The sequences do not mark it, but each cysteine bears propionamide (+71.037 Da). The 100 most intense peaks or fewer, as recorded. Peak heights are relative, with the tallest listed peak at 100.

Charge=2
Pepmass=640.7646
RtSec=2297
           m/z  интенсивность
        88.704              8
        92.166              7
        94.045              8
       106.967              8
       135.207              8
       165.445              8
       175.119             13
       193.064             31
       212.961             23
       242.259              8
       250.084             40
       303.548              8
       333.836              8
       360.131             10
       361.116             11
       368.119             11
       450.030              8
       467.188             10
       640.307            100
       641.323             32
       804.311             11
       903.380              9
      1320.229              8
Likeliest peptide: DHDVSSYVQGC
Estimated confidence: secure
Close rivals: none in contention
Modified residues: only the fixed ones; Matched intensity: 34%; Precursor neutral mass: 1279.515 Da
Fragment assignments: 250.084 -> y2, 193.064 -> y1, 361.116 -> y3-NH3, 804.311 -> b7, 368.119 -> b3, 467.188 -> b4, 360.131 -> y3-H2O, 903.380 -> b8

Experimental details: Sample organism: Bos taurus. Recorded for this sample: strain: German Holstein; material: kidney cortex and medulla; medium: total mixed ration, 15% crude protein. Proteins were cut into peptides with trypsin. Data acquired on Q Exactive HF.